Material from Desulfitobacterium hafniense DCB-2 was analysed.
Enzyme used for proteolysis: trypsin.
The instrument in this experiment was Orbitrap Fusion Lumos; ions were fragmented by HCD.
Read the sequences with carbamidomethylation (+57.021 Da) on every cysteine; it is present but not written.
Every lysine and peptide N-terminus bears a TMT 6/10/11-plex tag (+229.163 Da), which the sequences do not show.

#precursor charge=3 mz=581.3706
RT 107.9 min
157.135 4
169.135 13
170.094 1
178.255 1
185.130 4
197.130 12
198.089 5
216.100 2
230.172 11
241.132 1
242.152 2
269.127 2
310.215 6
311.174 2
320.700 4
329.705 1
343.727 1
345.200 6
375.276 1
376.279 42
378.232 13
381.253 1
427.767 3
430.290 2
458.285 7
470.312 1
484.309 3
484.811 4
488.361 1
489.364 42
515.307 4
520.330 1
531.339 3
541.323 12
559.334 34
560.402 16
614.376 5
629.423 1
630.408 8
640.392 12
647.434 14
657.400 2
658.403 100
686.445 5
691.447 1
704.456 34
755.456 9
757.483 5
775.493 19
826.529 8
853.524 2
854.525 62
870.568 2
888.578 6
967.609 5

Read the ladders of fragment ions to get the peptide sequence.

The precursor m/z of 581.3706 at charge 3+ translates to a neutral mass of 1741.090 Da.

y series, C-terminal residue first, counted from water plus a proton (19.018):
y1 376.279: +357.261 = K(+229.16)
y2 489.364: +113.085 = L/I
y3 560.402: +71.038 = A
y4 647.434: +87.032 = S
y5 704.456: +57.022 = G
y6 775.493: +71.037 = A
y7 888.578: +113.085 = L/I
Final y -> MH+: 853.52 = a stretch that the mass alone does not identify

From the N-terminus, the b series, with one proton (1.007) as its origin:
b1 345.200: +344.193 = D with the terminal +229.16
b2 458.285: +113.085 = L/I
b3 559.334: +101.049 = T
b4 658.403: +99.069 = V
b5 755.456: +97.053 = P
b6 854.525: +99.069 = V
b7 967.609: +113.084 = L/I

The peptide matched here is DLTVPVLAGSALK; its mass is calculated as 1741.076 Da. The steps do not tell L from I, so the letters chosen there are not shown by the ladders.

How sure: very strong
Peak labels: {"157.135": "internal LA-CO", "169.135": "internal VP-CO", "185.130": "internal LA", "197.130": "internal VP", "198.089": "internal AGS-H2O", "216.100": "internal AGS", "230.172": "cleaved tag", "242.152": "internal LAG", "310.215": "internal PVL", "343.727": "y5-H2O^2+", "345.200": "b1", "376.279": "y1", "381.253": "internal PVLA", "430.290": "a2", "458.285": "b2", "489.364": "y2", "531.339": "a3", "541.323": "b3-H2O", "559.334": "b3", "560.402": "y3", "629.423": "y4-H2O", "630.408": "y4-NH3", "640.392": "b4-H2O", "647.434": "y4", "658.403": "b4", "686.445": "y5-H2O", "704.456": "y5", "755.456": "b5", "757.483": "y6-H2O", "775.493": "y6", "826.529": "a6", "854.525": "b6", "870.568": "y7-H2O", "888.578": "y7", "967.609": "b7"}